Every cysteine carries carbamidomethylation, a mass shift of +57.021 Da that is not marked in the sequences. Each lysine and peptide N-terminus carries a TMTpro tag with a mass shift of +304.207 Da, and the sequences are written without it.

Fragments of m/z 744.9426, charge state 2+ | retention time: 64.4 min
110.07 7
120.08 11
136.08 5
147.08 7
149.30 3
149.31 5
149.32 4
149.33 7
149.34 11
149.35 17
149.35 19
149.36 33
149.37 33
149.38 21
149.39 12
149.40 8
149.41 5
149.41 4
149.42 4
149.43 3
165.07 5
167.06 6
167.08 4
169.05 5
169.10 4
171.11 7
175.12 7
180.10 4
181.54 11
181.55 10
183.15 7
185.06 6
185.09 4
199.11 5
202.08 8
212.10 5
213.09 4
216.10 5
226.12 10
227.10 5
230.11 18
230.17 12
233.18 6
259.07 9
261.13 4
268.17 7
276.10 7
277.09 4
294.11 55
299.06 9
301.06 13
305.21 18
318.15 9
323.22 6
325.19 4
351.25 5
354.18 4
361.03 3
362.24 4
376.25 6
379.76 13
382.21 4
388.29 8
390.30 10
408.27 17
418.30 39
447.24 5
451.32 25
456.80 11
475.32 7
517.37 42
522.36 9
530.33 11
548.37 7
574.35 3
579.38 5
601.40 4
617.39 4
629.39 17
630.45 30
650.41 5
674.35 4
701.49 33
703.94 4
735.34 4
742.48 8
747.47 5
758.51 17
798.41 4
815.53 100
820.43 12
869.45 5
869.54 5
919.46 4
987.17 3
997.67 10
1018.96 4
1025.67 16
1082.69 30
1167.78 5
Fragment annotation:
y1 147.08
y2 294.11
y6 674.35
b1 418.30
b2 517.37
b3 630.45
b4 701.49
b5 758.51
b6 815.53
b8 1025.67
b9 1082.69
y2-CH4SO 230.11
y2-H2O 276.10
y2-NH3 277.09
a1 390.30
a8 997.67
int. GGP 212.10
int. GPL 268.17
int. GIM[Oxidation] 318.15
int. GGPL 325.19
cleaved tag 305.21
Interpretation: LVLAGGPLGIM[Oxidation]Q
Posterior probability: 99%
Modified residues: oxidation on M11; Elemental formula: C61[13C]7H118N14[15N]2O18S; Theoretical neutral mass: 1487.8706 Da; Backbone bonds with an ion: 10 of 11; Measured neutral mass: 1487.871 Da; Termini: one end was not made by the enzyme; Order taken from the database: P7-L8

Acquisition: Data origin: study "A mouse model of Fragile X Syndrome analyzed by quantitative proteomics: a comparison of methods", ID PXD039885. Species: Mus musculus. Digestion enzyme: trypsin. How were the spectra acquired? On Orbitrap Eclipse, using HCD.